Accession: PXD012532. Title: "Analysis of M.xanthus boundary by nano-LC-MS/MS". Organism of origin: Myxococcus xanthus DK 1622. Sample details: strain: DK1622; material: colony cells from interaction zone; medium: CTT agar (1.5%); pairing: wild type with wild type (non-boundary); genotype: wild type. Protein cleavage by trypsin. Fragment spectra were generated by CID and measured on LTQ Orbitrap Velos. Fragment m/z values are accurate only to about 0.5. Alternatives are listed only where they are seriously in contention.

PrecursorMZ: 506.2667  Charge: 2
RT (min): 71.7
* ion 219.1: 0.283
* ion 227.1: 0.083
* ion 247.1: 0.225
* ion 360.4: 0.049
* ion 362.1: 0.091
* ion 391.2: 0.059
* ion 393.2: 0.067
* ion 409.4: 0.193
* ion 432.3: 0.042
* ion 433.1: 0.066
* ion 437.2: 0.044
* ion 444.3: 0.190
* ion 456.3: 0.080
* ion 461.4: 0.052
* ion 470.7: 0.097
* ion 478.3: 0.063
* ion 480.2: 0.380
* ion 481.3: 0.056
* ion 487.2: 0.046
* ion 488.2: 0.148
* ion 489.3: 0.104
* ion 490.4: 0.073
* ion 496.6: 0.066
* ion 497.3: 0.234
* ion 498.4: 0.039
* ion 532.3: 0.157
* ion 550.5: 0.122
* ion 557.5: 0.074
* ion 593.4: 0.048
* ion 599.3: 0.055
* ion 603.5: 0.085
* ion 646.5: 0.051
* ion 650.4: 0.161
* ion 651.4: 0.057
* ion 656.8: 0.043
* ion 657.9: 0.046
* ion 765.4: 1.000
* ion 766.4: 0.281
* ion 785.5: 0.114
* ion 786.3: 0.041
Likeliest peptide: FVDGLASFR, 99%
PTMs: none; Calculated mass: 1010.5185 Da; Precursor mass error: +0.3 ppm; Explained intensity: 61%; Backbone bonds with an ion: 5 of 8; From protein: Alginate export domain-containing protein (MXAN_0219, Q1DFS2); Observed mass: 1010.519 Da; Order not shown by the fragments: F1-V2, S7-R9
Ions assigned: 409.4: y3, 480.2: y4, 593.4: y5, 650.4: y6, 765.4: y7, 247.1: b2, 362.1: b3, 532.3: b5, 219.1: a2, 497.3: precursor-H2O++, 481.3: y4 iso1, 651.4: y6 iso1, 766.4: y7 iso1